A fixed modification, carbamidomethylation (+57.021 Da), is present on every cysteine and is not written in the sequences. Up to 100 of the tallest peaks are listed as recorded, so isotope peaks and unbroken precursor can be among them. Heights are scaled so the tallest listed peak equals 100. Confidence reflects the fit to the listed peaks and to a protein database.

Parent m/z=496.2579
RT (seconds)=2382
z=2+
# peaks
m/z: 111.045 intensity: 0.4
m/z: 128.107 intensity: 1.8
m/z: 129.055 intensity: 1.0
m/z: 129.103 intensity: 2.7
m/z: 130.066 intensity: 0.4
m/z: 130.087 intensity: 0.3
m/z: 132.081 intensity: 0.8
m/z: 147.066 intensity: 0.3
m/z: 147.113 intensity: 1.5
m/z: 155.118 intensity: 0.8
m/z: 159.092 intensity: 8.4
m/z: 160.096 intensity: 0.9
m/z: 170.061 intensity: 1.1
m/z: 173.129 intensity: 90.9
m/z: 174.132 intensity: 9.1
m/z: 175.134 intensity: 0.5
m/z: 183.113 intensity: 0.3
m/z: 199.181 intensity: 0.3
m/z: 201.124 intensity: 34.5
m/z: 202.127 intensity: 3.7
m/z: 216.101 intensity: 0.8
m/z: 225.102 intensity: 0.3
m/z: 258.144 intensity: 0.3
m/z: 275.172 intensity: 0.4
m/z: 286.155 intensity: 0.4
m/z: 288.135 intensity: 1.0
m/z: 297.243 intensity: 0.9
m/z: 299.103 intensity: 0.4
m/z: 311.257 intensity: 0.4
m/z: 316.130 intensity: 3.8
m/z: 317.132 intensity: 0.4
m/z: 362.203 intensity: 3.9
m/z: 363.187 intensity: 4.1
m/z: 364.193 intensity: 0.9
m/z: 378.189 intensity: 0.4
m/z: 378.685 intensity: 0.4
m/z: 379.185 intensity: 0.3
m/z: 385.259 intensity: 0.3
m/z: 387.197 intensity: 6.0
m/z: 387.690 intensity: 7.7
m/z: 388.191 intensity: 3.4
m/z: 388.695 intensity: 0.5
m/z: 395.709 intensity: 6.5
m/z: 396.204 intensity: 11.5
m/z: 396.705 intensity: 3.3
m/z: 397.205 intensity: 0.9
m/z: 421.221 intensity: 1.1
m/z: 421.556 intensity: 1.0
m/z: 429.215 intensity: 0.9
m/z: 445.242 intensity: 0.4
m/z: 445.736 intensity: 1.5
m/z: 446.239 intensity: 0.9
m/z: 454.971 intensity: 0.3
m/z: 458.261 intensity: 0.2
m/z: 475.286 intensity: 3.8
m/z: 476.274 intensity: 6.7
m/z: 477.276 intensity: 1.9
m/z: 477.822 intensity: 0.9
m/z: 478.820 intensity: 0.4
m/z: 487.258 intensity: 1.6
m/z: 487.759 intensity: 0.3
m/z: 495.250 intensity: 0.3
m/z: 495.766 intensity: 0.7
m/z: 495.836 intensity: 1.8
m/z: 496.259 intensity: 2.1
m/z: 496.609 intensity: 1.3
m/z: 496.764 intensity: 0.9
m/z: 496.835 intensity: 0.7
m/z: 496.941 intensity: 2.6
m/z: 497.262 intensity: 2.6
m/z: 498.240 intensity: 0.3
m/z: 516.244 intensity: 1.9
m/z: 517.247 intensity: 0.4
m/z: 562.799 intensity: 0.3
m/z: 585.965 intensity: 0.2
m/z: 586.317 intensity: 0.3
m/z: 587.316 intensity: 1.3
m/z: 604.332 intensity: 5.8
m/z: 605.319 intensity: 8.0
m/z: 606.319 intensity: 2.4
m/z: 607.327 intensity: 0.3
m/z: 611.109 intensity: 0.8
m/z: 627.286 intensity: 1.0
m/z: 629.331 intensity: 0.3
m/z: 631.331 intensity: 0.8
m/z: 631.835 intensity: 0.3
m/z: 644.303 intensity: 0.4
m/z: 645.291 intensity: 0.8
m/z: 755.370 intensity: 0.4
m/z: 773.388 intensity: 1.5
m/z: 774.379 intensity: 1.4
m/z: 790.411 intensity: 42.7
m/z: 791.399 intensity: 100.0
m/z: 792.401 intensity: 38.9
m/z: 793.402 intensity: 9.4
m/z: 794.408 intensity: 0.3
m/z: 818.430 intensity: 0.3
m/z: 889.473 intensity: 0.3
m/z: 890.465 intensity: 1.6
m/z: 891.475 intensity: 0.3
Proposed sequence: TVWEISQ[+0.9840]K
Assignment confidence: high, 99%
Competing matches: none
Chemical formula: C45H70N10O15
Theoretical neutral mass: 990.5022 Da
Explained intensity: 80%
Protein: Ribonucleoside-diphosphate reductase large subunit (RRM1, P23921)
Location: 682-689
Organism: Homo sapiens
Order taken from the database: S6-Q7
Peak annotations: y1 = 147.113, y3 = 363.187, y4 = 476.274, y5 = 605.319, y6 = 791.399, y6²⁺ = 396.204, y7 = 890.465, y7²⁺ = 445.736, b2 = 201.124, b3 = 387.197, b4 = 516.244, b5 = 629.331, y1-H2O = 129.103, y1-NH3 = 130.087, y2-H2O = 258.144, y4-H2O = 458.261, y5-H2O = 587.316, y6-H2O = 773.388, y6-NH3 = 774.379, y6-NH3²⁺ = 387.690, b2-H2O = 183.113, b4-H2O = 498.240, a2 = 173.129, precursor-H2O²⁺ = 487.258, precursor²⁺ = 496.259, VW internal = 286.155, WE-CO internal = 288.135, WE internal = 316.130, WEI internal = 429.215, immonium W = 159.092, immonium W iso1 = 160.096, a2 iso1 = 174.132, a2 iso2 = 175.134, b2 iso1 = 202.127, WE internal iso1 = 317.132, y3 iso1 = 364.193, y6-NH3²⁺ iso1 = 388.191, y6-NH3²⁺ iso2 = 388.695, y6²⁺ iso1 = 396.705, y6²⁺ iso2 = 397.205, y7²⁺ iso1 = 446.239, y4 iso1 = 477.276, precursor-H2O²⁺ iso1 = 487.759, precursor²⁺ iso1 = 496.764, b4 iso1 = 517.247, y5 iso1 = 606.319, y5 iso2 = 607.327, y6 iso1 = 792.401, y6 iso2 = 793.402, y6 iso3 = 794.408, y7 iso1 = 891.475

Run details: Organism(s): Homo sapiens. The protein sample was treated with trypsin for digestion. The spectra were recorded with HCD fragmentation.